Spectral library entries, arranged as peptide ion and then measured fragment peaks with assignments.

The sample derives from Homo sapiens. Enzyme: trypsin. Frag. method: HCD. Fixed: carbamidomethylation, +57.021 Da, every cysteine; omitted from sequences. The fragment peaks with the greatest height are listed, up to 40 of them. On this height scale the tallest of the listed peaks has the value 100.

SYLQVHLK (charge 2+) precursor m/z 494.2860
<p m="101.072" h="4"/> = imm(Q)
<p m="110.072" h="8"/> = imm(H)
<p m="117.103" h="5"/>
<p m="129.103" h="3"/> = y1-H2O
<p m="130.087" h="3"/> = y1-NH3
<p m="136.076" h="9"/> = imm(Y)
<p m="147.113" h="7"/> = y1
<p m="175.119" h="3"/>
<p m="178.087" h="3"/>
<p m="199.181" h="5"/>
<p m="210.220" h="6"/>
<p m="211.108" h="3"/>
<p m="223.108" h="100"/> = a2
<p m="228.135" h="7"/> = internal QV
<p m="242.150" h="3"/> = internal LQ
<p m="251.103" h="27"/> = b2
<p m="251.151" h="6"/> = internal HL
<p m="260.197" h="5"/> = y2
<p m="350.219" h="3"/> = internal VHL
<p m="364.187" h="4"/> = b3
<p m="369.237" h="8"/> = y6++
<p m="397.256" h="11"/> = y3
<p m="405.715" h="3"/>
<p m="450.769" h="4"/> = y7++
<p m="478.277" h="6"/> = internal LQVH
<p m="496.325" h="14"/> = y4
<p m="569.802" h="6"/>
<p m="591.362" h="7"/>
<p m="606.373" h="4"/>
<p m="607.355" h="6"/> = y5-NH3
<p m="624.384" h="23"/> = y5
<p m="626.345" h="5"/>
<p m="626.846" h="6"/>
<p m="673.364" h="6"/>
<p m="681.863" h="3"/>
<p m="682.362" h="4"/>
<p m="728.375" h="2"/> = b6
<p m="737.468" h="58"/> = y6
<p m="810.423" h="6"/>
<p m="923.507" h="3"/>
Assignment confidence: 99%

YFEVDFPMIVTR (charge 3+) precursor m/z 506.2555
<p m="120.082" h="54"/> = imm(F)
<p m="136.076" h="31"/> = imm(Y)
<p m="153.103" h="8"/>
<p m="175.120" h="16"/> = y1
<p m="183.114" h="5"/> = internal VT-H2O
<p m="185.165" h="4"/>
<p m="187.109" h="5"/>
<p m="201.106" h="12"/> = internal PM-CO
<p m="201.124" h="9"/> = internal VT
<p m="211.109" h="4"/>
<p m="229.101" h="11"/> = internal PM
<p m="235.108" h="4"/> = internal DF-CO
<p m="249.124" h="4"/> = internal FE-CO
<p m="259.141" h="11"/> = y2-NH3
<p m="263.104" h="4"/> = internal DF
<p m="276.168" h="14"/> = y2
<p m="277.119" h="14"/> = internal FE
<p m="283.145" h="37"/> = a2
<p m="311.140" h="20"/> = b2
<p m="326.136" h="9"/> = internal EVD-H2O
<p m="342.185" h="4"/> = internal PMI
<p m="344.147" h="6"/> = internal EVD
<p m="358.211" h="4"/> = y3-NH3
<p m="358.711" h="26"/> = y6++
<p m="375.237" h="57"/> = y3
<p m="376.188" h="4"/> = internal FEV
<p m="426.167" h="6"/>
<p m="440.183" h="14"/> = b3
<p m="488.321" h="100"/> = y4
<p m="491.216" h="7"/> = internal FEVD
<p m="539.248" h="4"/> = b4
<p m="555.210" h="4"/>
<p m="619.362" h="67"/> = y5
<p m="636.266" h="4"/> = b5-H2O
<p m="654.279" h="13"/> = b5
<p m="702.280" h="7"/>
<p m="716.415" h="49"/> = y6
<p m="801.347" h="10"/> = b6
<p m="863.486" h="7"/> = y7
<p m="978.509" h="7"/> = y8
Assignment confidence: 99%